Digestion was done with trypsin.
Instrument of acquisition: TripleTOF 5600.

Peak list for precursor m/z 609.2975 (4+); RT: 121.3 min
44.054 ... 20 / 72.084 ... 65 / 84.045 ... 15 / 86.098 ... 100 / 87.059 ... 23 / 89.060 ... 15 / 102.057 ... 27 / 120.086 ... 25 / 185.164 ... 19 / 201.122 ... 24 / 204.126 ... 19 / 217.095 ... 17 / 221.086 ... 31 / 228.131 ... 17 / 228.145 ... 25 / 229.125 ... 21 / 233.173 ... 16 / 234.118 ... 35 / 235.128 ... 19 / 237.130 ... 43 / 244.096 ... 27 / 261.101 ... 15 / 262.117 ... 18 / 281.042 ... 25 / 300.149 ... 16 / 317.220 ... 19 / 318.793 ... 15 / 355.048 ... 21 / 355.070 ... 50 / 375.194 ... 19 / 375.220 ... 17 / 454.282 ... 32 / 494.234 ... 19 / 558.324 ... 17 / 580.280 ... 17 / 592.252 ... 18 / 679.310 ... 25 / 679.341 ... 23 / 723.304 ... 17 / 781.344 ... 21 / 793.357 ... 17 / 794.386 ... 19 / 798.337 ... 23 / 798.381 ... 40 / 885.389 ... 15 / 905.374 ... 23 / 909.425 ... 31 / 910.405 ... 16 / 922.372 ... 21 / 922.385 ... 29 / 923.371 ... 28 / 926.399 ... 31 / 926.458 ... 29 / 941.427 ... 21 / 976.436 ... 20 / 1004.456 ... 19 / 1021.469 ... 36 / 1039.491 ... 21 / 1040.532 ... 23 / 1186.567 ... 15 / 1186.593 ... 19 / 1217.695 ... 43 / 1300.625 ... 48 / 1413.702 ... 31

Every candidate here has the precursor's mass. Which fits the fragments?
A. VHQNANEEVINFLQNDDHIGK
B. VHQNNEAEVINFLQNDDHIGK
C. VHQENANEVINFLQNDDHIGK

The answer is C, VHQENANEVINFLQNDDHIGK.

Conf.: confident, 99%
Assigned peaks: 84.05 is E-H2O immonium | 86.10 is L/I immonium | 102.06 is E immonium | 204.13 is y2 | 237.13 is b2 | 317.22 is y3 | 454.28 is y4 | 494.23 is b4 | 679.31 is b6 | 781.34 is y7-NH3 | 793.36 is b7 | 798.38 is y7 | 905.37 is b8-NH3 | 909.43 is y8-NH3 | 922.39 is b8 | 926.46 is y8 | 1004.46 is b9-NH3 | 1021.47 is b9 | 1039.49 is y9 | 1186.59 is y10 | 1300.63 is y11 | 1413.70 is y12